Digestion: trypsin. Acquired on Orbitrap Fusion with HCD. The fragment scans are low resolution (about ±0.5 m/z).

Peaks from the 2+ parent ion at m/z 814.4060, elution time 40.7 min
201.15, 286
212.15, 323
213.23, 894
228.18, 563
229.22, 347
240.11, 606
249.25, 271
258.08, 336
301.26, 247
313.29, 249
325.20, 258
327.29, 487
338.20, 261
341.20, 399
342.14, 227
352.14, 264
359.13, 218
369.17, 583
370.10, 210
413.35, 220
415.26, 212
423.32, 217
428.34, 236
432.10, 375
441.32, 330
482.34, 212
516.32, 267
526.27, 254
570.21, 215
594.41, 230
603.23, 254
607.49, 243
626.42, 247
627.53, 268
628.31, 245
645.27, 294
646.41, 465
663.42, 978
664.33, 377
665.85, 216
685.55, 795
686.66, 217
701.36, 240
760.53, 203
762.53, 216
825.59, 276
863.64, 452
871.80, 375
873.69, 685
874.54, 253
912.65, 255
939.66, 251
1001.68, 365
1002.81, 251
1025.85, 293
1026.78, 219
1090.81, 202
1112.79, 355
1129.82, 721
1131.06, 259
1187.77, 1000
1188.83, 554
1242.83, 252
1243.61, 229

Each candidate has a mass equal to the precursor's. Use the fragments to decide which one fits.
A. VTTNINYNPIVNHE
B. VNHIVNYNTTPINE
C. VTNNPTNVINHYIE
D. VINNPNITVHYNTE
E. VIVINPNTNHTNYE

The answer is D.

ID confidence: firm
Identified fragments: y2 = 249.25, y4 = 526.27, y5 = 663.42, y6 = 762.53, y7 = 863.64, y10 = 1187.77, y10 2+ = 594.41, b2 = 213.23, b3 = 327.29, b4 = 441.32, y5-H2O = 645.27, b4-H2O = 423.32, a4 = 413.35, y5 iso1 = 664.33, y10 iso1 = 1188.83